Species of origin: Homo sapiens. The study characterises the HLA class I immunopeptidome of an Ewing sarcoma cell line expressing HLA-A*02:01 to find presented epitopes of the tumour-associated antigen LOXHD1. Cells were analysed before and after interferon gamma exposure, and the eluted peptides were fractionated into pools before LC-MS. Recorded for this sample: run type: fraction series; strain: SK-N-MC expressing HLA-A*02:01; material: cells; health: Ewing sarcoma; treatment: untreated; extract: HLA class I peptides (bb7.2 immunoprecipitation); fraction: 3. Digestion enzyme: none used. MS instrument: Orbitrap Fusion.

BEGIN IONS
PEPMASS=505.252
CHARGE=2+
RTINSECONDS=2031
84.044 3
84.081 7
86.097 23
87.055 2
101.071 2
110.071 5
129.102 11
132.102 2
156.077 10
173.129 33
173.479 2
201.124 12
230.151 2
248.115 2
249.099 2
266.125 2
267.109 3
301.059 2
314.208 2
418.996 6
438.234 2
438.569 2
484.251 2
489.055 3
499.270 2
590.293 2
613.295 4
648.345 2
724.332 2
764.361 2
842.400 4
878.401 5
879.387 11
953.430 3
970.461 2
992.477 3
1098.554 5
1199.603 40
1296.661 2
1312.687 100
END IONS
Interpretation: KAFNESSNL
Probability: 80%
Runners-up: KQDSAFSNL 5%
Precursor neutral mass: 1008.489 Da
Fragment matches (first sequence): 84.04 (immonium E-18); 84.08 (immonium K-17); 86.10 (immonium L/I); 87.06 (immonium N); 132.10 (y1); 590.29 (b5); 764.36 (b7); 878.40 (b8)